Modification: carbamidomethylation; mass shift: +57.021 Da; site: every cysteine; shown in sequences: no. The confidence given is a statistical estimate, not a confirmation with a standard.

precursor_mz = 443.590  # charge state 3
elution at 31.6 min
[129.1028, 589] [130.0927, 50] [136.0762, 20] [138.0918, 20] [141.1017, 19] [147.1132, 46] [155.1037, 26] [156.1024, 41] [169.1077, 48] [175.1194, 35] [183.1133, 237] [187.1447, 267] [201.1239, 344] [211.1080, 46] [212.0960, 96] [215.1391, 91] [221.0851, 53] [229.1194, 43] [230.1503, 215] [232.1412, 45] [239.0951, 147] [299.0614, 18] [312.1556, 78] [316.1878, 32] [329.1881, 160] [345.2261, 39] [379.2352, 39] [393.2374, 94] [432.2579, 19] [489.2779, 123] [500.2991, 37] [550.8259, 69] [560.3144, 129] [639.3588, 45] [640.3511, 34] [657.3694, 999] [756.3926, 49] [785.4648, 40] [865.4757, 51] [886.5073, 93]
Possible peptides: {"EVTLTKPAGSLGR": 0.99}
Mods: none | Calculated mass: 1327.7460 Da | Share of listed intensity explained: 66% | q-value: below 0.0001 | Protein: Nicotinate-nucleotide--dimethylbenzimidazole phosphoribosyltransferase (cobT, Q57DN9) | Protein positions: 33-45 | Observed mass: 1327.748 Da | Stretches of unproven order: E1-V2
Labelled peaks: y1+ at 175.1194 | internal TL-CO at 187.1447 | a2+ at 201.1239 | b2-H2O+ at 211.1080 | internal TL at 215.1391 | b2+ at 229.1194 | internal TK at 230.1503 | y2+ at 232.1412 | b3-H2O+ at 312.1556 | internal TLT at 316.1878 | y7++ at 329.1881 | y3+ at 345.2261 | y8++ at 393.2374 | y4+ at 432.2579 | y5+ at 489.2779 | y10++ at 500.2991 | y11++ at 550.8259 | y6+ at 560.3144 | y7-H2O+ at 639.3588 | y7+ at 657.3694 | y8+ at 785.4648 | y9+ at 886.5073

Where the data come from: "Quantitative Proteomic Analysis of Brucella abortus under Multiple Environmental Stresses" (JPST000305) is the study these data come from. This sample is of Brucella abortus origin. The peptides result from digestion with trypsin. Measured on Q Exactive.